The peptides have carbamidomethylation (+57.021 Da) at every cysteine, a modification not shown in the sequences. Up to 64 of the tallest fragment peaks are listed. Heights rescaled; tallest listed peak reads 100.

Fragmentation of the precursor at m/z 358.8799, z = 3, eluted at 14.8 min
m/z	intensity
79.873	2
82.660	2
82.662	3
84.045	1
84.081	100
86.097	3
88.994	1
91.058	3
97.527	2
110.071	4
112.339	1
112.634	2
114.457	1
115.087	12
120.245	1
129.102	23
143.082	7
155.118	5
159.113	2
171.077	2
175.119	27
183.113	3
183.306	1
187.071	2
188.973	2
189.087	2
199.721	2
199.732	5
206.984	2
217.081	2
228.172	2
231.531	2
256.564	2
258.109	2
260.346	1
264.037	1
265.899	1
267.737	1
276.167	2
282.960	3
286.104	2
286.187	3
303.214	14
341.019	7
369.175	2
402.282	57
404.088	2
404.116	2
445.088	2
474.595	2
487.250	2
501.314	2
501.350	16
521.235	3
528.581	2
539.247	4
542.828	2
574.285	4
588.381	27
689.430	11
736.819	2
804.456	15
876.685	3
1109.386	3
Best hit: KAADTSVVKR
P(correct): 99%
Mods: none
Molecular formula: C45H83N15O15
Calculated mass: 1073.6193 Da
Explained intensity: 72%
Bonds covered: 7 of 9
From protein: LIM zinc-binding domain-containing protein (A0A3Q0KKZ5)
Location: 278-287
Species: Schistosoma mansoni
Measured neutral mass: 1073.618 Da
Order not shown by the fragments: K1-A3
What each peak is:
- 84.081: imm. K-NH3
- 115.087: AA-CO internal
- 143.082: AA internal
- 171.077: TS-H2O internal
- 175.119: y1
- 183.113: b2-NH3
- 187.071: AD internal
- 189.087: TS internal
- 217.081: DT internal
- 228.172: VK internal
- 258.109: AAD internal
- 286.187: y2-NH3
- 303.214: y2
- 369.175: b4-NH3
- 402.282: y3
- 487.250: b5
- 501.350: y4
- 574.285: b6
- 588.381: y5
- 689.430: y6
- 804.456: y7

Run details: Species sampled: Schistosoma mansoni. Proteolysis: trypsin.